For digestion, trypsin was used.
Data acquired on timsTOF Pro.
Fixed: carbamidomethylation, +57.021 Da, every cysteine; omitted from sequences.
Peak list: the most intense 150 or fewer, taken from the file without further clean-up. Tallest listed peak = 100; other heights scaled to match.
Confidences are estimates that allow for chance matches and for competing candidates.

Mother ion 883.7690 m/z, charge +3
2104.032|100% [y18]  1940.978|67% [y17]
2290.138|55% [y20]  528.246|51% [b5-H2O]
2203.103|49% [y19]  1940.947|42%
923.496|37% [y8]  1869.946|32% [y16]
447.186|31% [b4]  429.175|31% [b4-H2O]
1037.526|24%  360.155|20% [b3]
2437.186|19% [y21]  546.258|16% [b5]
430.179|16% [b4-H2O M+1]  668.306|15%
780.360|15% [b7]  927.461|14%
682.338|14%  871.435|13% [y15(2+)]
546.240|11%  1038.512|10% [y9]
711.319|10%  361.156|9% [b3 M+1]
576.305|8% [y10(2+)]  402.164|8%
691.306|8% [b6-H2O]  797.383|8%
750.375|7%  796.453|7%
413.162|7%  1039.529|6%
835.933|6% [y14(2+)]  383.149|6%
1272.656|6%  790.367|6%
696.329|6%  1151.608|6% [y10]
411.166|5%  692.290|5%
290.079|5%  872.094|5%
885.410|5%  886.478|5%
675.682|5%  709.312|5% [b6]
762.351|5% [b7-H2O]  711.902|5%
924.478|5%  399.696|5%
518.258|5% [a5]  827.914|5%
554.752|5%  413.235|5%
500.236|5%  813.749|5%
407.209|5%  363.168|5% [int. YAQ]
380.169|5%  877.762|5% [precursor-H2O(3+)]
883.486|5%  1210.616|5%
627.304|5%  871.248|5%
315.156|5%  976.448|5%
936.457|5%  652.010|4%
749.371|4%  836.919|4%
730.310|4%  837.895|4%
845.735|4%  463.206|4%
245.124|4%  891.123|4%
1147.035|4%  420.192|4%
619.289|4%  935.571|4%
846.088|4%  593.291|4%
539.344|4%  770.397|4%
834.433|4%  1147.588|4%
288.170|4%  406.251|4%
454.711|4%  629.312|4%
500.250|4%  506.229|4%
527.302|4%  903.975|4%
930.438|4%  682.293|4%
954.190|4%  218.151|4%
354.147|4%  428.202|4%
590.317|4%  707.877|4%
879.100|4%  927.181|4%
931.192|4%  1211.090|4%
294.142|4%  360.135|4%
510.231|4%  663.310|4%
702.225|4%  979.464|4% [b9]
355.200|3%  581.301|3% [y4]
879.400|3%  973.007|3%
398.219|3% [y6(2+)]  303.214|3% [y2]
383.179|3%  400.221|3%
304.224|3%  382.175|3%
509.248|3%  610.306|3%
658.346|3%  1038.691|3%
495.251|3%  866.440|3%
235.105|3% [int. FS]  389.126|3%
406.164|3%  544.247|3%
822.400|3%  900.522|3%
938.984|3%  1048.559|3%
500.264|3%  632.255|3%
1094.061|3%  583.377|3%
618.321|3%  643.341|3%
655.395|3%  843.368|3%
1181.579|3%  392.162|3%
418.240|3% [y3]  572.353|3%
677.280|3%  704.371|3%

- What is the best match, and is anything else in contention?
  DPFSVYAQAEQVYIDGALTYDRK (near certain)

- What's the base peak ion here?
  m/z 2104.032 is y18: the last 18 residues (YAQAEQVYIDGALTYDRK), charge 1+.

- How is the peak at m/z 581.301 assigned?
  The identity of the m/z 581.301 peak is y4: the last 4 residues (YDRK), charge 1+.

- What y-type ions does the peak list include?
  y2, y3, y4, y6, y8, y9, y10, y14, y15, y16, y17, y18, y19, y20 and y21.